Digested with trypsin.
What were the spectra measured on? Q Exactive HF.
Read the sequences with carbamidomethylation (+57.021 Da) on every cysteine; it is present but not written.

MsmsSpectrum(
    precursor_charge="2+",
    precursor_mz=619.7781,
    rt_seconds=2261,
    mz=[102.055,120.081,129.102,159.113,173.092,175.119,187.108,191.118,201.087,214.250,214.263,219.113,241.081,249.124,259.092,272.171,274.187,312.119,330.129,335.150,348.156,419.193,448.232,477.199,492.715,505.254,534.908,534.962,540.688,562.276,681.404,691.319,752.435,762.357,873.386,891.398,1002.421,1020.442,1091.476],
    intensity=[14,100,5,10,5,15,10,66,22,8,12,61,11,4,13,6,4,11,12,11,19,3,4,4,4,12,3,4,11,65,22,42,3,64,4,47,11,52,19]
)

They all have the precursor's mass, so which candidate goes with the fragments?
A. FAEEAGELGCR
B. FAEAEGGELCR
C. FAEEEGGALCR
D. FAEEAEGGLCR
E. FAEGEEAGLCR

The peptide is FAEEAEGGLCR (D). Count the b and y ions that match: 11 for A, 10 for B, 10 for C, 13 for D and 9 for E.

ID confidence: 0.99
Peak identities:
175.119: y1 +R
335.150: y2 +C
448.232: y3 +L
505.254: y4 +G
562.276: y5 +G
691.319: y6 +E
762.357: y7 +A
891.398: y8 +E
1020.442: y9 +E
1091.476: y10 +A
219.113: b2 +FA
348.156: b3 +E
477.199: b4 +E
873.386: y8-H2O
191.118: a2
173.092: AE-CO internal
201.087: AE internal
241.081: EE-H2O internal
259.092: EE internal
312.119: AEE-H2O internal
330.129: AEE internal
102.055: imm E
120.081: imm F